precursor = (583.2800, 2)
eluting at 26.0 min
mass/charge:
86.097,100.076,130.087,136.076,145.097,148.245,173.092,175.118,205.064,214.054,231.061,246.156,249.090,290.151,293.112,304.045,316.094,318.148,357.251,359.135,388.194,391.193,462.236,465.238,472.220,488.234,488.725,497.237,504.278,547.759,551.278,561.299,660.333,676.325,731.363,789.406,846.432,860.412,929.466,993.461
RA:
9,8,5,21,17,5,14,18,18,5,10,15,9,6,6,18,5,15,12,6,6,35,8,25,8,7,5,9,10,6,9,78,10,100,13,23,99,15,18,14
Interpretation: ATM[Oxidation]GLDGLSER
Confidence: firm, 99%
Other candidates: none
Mods: oxidation on M3
Theoretical neutral mass: 1164.5445 Da
Mass error: +0.8 ppm
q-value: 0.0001
From protein: Fructose-bisphosphate aldolase 1 (ald-1, Q8I8I2)
Protein positions: 123-133
Organism: Toxoplasma gondii
Measured neutral mass: 1164.545 Da
Matched peaks: 86.097 = imm. L/I | 145.097 = a2 | 173.092 = b2 | 175.118 = y1 | 205.064 = int. M[Oxidation]G | 249.090 = int. TM[Oxidation] | 318.148 = int. M[Oxidation]GL | 359.135 = b4-H2O | 391.193 = y3 | 465.238 = y9-CH4SO 2+ | 472.220 = b5-H2O | 488.234 = y9-H2O 2+ | 488.725 = y9-NH3 2+ | 497.237 = y9 2+ | 504.278 = y4 | 547.759 = y10 2+ | 551.278 = parent-CH4SO 2+ | 561.299 = y5 | 676.325 = y6 | 789.406 = y7 | 846.432 = y8 | 929.466 = y9-CH4SO | 993.461 = y9

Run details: Sample species: Toxoplasma gondii. Enzymatic digestion was performed using trypsin. Spectra from Q Exactive HF.